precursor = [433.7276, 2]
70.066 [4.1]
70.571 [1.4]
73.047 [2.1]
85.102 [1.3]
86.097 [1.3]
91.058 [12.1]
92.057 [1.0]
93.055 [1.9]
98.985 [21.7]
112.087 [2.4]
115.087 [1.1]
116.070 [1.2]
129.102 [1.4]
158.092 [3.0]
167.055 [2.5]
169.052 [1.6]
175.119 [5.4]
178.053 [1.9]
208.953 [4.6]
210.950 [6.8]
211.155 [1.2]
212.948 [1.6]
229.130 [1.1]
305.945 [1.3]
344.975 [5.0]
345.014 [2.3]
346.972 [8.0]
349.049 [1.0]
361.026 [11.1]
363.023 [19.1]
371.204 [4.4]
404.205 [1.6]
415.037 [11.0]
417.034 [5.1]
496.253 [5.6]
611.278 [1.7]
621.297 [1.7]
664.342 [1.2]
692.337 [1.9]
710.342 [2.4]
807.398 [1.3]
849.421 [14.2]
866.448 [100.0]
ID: RVDYSAR [0.90]
Chemical formula: C36H59N13O12 | Calculated mass: 865.4406 Da | Bonds covered: 5 of 6 | Protein: DNA-directed RNA polymerase subunit beta' (rpoC, A5FIJ4) | Stretches of unproven order: Y4-S5
Peak assignments: immonium R-NH3 at 112.087; y1-NH3 at 158.092; y1 at 175.119; y2-NH3 at 229.130; b3 at 371.204; y4 at 496.253; y5 at 611.278; b5 at 621.297; a6 at 664.342; b6 at 692.337; y6 at 710.342; p at 866.448

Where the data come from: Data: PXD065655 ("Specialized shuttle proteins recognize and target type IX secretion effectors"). This sample is of Flavobacterium johnsoniae origin. Sample details: strain: CJ1827 (streptomycin-resistant derivative of ATCC 17061); material: cell lysate; medium: Casitone Yeast Extract (CYE); extract: anti-GFP co-immunoprecipitation after DSSO cross-linking. The protease used was trypsin. Instrument = Q Exactive Plus. Note that fragments of known charge are reported as if singly charged.